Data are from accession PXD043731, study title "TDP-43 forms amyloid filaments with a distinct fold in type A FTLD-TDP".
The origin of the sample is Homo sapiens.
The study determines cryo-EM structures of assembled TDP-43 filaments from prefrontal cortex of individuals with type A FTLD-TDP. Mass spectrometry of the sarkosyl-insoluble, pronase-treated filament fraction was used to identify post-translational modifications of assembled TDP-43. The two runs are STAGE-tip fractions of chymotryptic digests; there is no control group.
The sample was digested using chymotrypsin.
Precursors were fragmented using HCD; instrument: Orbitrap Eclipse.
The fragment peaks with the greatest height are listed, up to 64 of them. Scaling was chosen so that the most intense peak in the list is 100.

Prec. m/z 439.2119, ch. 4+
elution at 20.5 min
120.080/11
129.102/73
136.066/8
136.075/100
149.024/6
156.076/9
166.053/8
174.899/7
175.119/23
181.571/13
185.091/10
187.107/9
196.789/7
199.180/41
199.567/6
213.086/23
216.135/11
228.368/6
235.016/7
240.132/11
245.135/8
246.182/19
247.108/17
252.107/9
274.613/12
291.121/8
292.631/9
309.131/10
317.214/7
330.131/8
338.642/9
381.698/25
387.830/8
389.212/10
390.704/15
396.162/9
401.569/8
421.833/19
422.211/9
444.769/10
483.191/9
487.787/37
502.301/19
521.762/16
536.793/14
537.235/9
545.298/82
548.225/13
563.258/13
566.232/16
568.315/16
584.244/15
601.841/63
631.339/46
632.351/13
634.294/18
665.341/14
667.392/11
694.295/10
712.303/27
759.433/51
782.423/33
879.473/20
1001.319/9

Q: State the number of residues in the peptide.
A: Residues: 16.

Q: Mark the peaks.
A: 246.182 is y2 +KV; 317.214 is y3 +A; 568.315 is y5 +NH; 667.392 is y6 +V; 782.423 is y7 +D; 879.473 is y8 +P; 521.762 is y9^2+ +Y; 309.131 is b3 +GNH; 396.162 is b4 +S; 483.191 is b5 +S; 584.244 is b6 +T; 712.303 is b7 +Q; 291.121 is b3-H2O; 566.232 is b6-H2O; 694.295 is b7-H2O; 563.258 is int(PDVNH); 634.294 is int(PDVNHA); 136.075 is Y immonium

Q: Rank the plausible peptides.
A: {"GNHSSTQYPDVNHAKV": "almost certain, 99%"}

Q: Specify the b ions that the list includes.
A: b3, b4, b5, b6 and b7.

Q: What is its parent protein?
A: Malate dehydrogenase, cytoplasmic (MDH1, P40925), residues 185 to 200.